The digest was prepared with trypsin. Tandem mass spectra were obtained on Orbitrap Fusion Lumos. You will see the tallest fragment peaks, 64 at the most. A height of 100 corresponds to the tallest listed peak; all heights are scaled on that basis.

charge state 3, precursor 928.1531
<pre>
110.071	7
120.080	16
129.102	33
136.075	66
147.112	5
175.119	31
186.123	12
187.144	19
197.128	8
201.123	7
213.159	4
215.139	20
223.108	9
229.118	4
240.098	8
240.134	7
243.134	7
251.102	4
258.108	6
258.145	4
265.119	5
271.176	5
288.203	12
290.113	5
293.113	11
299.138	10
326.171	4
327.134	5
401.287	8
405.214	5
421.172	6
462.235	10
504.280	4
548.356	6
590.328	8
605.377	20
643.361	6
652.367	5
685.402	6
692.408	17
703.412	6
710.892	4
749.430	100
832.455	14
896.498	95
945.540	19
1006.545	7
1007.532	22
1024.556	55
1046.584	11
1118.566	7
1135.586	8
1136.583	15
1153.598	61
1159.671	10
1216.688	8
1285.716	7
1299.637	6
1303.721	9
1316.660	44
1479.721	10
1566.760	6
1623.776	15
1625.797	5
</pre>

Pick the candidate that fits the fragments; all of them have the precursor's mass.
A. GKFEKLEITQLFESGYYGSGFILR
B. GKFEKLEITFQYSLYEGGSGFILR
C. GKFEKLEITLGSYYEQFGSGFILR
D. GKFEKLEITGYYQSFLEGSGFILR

It's C: GKFEKLEITLGSYYEQFGSGFILR.

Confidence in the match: 0.99
Fragment matches: 749.430 y7+, 896.498 y8+, 136.075 Imm-Y, 1153.598 y10+, 1024.556 y9+, 1316.660 y11+, 175.119 y1+, 1007.532 y9-NH3+, 215.139 internal IT, 605.377 y5+, 945.540 b8+, 187.144 internal IT-CO, 692.408 y6+, 120.080 Imm-F, 1623.776 y14+, 832.455 b7+, 186.123 b2+, 288.203 y2+, 1046.584 b9+, 293.113 internal YE, 1159.671 b10+, 1479.721 y12+, 462.235 b4+, 299.138 internal YY-CO, 223.108 b4-NH3++, 1303.721 b12+, 401.287 y3+, 197.128 internal IT-H2O, 1135.586 y10-H2O+, 240.098 internal EQ-H2O, 1216.688 b11+, 590.328 b5+, 243.134 internal LE, 1006.545 y9-H2O+, 240.134 internal EK-H2O, 1285.716 b12-H2O+, 421.172 internal YEQ, 258.108 internal EQ, 703.412 b6+, 643.361 b12-H2O++, 1566.760 y13+, 685.402 b6-H2O+, 1299.637 y11-NH3+, 548.356 y4+, 652.367 b12++, 271.176 y2-NH3+, 405.214 internal KFE, 327.134 internal YY, 265.119 internal YE-CO, 251.102 internal SY, 258.145 internal EK